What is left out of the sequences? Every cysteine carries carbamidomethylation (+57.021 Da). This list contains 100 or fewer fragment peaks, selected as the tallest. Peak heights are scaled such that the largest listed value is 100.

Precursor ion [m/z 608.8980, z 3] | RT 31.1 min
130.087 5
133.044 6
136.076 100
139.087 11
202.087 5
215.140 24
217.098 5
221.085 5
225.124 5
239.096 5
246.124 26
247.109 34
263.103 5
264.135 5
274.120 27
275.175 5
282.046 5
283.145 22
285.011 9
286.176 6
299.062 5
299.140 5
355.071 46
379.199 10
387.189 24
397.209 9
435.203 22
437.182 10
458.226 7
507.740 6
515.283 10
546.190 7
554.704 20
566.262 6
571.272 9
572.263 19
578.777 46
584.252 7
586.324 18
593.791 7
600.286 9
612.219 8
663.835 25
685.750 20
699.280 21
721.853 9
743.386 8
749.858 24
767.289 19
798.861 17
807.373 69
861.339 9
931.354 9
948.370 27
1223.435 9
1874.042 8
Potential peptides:
  QYYFDCSCEHCQK (confidence 99%)
Modifications: only the fixed ones; Molecular formula: C76H105N21O26S3; Calculated mass: 1823.6702 Da; Precursor mass error: +1.1 ppm; Matched intensity: 39%; Cleavages seen: 9 of 12; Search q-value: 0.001; From protein: Histone-lysine N-methyltransferase Smyd1 (Smyd1, P97443); Protein's organism: Mus musculus; Observed mass: 1823.672 Da; Stretches of unproven order: Q1-Y2, C8-E9, Q12-K13
Peak labels:
136.076: imm. Y
948.370: y7+
274.120: b2-H2O+
435.203: y3+
699.280: b5-H2O+
685.750: y10++
554.704: y8++
767.289: y11++
572.263: y4+
437.182: b3-H2O+
861.339: y6+
1223.435: y9+
612.219: y9++
584.252: b4-H2O+
546.190: y8-NH3++
133.044: imm. C(cam)
264.135: a2+
275.175: y2+
130.087: y1-NH3+

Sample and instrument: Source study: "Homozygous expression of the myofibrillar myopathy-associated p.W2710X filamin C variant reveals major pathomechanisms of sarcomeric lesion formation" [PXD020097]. Organism(s): Mus musculus. The sample: material: soleus muscle fiber sarcoplasm, laser-microdissected; extract: tryptic digest. Digestion: trypsin. Spectra were acquired on Q Exactive.